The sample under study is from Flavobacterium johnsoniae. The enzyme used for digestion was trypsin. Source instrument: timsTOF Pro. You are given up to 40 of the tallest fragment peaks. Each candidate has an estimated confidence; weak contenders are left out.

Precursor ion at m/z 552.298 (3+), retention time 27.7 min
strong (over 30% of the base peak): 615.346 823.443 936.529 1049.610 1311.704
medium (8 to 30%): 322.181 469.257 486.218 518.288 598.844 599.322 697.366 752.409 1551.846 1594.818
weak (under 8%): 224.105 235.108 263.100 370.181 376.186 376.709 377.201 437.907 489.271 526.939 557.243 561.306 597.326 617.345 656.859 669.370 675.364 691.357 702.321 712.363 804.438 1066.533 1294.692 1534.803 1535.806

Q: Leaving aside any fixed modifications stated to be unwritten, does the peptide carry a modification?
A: None to report.

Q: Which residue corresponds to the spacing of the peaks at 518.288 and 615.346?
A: Peak-to-peak difference 97.058; matches proline (P), residue mass 97.053.

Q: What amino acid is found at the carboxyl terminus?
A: It is lysine (K).

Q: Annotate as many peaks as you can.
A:
* 518.288 = y5
* 615.346 = y6 +P
* 752.409 = y7 +H
* 376.709 = y7^2
* 823.443 = y8 +A
* 936.529 = y9 +I
* 1049.610 = y10 +I
* 598.844 = y11^2 +F
* 1311.704 = y12 +D
* 1294.692 = y12-NH3
* 376.186 = internal DFI
* 489.271 = internal DFII

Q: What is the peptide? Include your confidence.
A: TGGKDFIIAHPSANVK
ID confidence: 99%

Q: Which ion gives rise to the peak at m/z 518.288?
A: Peak at m/z 518.288, assigned y5: the last 5 residues (SANVK), charge 1+.

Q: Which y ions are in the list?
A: y5, y6, y7, y8, y9, y10, y11 and y12.

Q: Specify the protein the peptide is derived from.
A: L-glutamate gamma-semialdehyde dehydrogenase (BKM63_09760, A0A1J7CK39), residues 294 to 309; it is shared, with other genes numbering 1.

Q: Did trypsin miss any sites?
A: 1 missed, following K4.